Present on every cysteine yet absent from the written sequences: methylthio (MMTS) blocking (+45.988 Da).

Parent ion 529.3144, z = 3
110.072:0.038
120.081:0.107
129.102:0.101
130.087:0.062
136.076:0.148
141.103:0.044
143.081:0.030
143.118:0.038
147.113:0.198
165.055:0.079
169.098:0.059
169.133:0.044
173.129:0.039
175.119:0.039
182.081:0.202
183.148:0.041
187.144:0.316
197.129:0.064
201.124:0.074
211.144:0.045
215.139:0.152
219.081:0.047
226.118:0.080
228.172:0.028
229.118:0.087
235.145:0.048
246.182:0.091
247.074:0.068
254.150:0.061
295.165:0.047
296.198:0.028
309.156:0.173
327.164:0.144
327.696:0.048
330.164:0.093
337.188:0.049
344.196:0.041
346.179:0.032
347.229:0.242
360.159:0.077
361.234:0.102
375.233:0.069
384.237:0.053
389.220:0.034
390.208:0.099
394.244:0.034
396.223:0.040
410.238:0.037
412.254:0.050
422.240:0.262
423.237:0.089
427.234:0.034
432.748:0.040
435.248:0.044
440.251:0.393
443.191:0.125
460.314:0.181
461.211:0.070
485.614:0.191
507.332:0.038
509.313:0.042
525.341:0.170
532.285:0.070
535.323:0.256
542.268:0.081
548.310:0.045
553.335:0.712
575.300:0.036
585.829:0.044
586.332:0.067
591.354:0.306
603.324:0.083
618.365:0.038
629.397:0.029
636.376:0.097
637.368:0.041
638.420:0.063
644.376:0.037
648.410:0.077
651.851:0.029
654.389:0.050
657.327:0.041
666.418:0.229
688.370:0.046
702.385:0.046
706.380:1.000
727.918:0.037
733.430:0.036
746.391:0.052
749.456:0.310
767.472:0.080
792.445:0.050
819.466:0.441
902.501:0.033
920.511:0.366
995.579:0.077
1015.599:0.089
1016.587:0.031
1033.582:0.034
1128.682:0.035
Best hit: IPAGTILTLDMLTVK
Assignment confidence: 0.99
Next best: nothing close
Mods: none
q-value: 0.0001
Measured neutral mass: 1584.921 Da
Order not fixed by the main ion series: I1-P2, A3-T5
Peak labels: y6 706.380 | b6 553.335 | y7 819.466 | b5 440.251 | y8 920.511 | TI-28 internal 187.144 | b8-18 749.456 | y5 591.354 | b5-18 422.240 | b6-18 535.323 | y3 347.229 | b7 666.418 | y1 147.113 | y4 460.314 | a6 525.341 | TI internal 215.139 | PAGT internal 327.164 | y1-18 129.102 | TLD internal 330.164 | y2 246.182 | LD internal 229.118 | PAG internal 226.118 | b8 767.472 | b10 995.579 | b7-18 648.410 | LDM internal 360.159 | TV internal 201.124 | DM internal 247.074 | TI-18 internal 197.129 | a7 638.420 | y1-17 130.087 | PA internal 169.098 | a5 412.254 | DM-28 internal 219.081 | y6-18 688.370 | b2 211.144 | PA-28 internal 141.103 | a2 183.148 | TV-28 internal 173.129 | y7(2+) 410.238 | y14-18(2+) 727.918 | y8-18 902.501 | MLT internal 346.179 | y2-18 228.172

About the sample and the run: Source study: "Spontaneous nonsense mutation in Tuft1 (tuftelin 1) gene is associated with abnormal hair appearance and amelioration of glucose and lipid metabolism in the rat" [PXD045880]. Organism of origin: Rattus norvegicus. Sample details: strain: BXH6 recombinant inbred; material: liver; genotype: wild type. Digestion enzyme: trypsin. Instrument: Orbitrap Exploris 480 (fragmentation by HCD).